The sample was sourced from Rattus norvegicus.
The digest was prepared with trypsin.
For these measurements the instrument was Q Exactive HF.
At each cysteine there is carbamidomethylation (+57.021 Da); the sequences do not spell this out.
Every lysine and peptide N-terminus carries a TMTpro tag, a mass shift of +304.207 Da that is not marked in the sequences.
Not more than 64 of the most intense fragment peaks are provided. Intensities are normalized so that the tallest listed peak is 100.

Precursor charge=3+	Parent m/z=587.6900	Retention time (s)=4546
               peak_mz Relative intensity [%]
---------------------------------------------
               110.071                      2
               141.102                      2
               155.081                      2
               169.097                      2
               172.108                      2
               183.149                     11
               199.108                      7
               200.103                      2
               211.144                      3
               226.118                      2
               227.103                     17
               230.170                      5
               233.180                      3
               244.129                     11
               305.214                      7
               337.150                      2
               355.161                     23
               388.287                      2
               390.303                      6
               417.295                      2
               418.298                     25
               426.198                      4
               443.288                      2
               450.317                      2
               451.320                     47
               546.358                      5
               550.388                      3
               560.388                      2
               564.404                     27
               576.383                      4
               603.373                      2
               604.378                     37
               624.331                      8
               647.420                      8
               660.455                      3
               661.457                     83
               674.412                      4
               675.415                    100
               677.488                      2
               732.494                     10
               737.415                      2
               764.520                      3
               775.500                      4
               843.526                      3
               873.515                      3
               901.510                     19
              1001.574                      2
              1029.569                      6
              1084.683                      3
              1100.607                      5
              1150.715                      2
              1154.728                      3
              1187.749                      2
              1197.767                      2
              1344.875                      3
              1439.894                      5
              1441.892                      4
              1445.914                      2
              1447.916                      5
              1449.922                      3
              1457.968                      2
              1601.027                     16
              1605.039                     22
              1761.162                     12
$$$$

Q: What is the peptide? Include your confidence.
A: LWAPEQAPLK
Estimated probability: 99%

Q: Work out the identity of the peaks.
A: 141.10 is internal AP-CO | 169.10 is internal AP | 172.11 is internal QA-CO | 183.15 is internal PL-CO | 199.11 is internal PE-CO | 200.10 is internal QA | 211.14 is internal PL | 227.10 is internal PE | 305.21 is tag ion | 337.15 is internal PEQ-H2O | 355.16 is internal PEQ | 390.30 is a1+ | 418.30 is b1+ | 426.20 is internal APEQ | 451.32 is y1+ | 564.40 is y2+ | 576.38 is a2+ | 604.38 is b2+ | 647.42 is a3+ | 661.46 is y3+ | 675.42 is b3+ | 732.49 is y4+ | 843.53 is y5-NH3+ | 873.52 is a5+ | 901.51 is b5+ | 1001.57 is a6+ | 1029.57 is b6+ | 1100.61 is b7+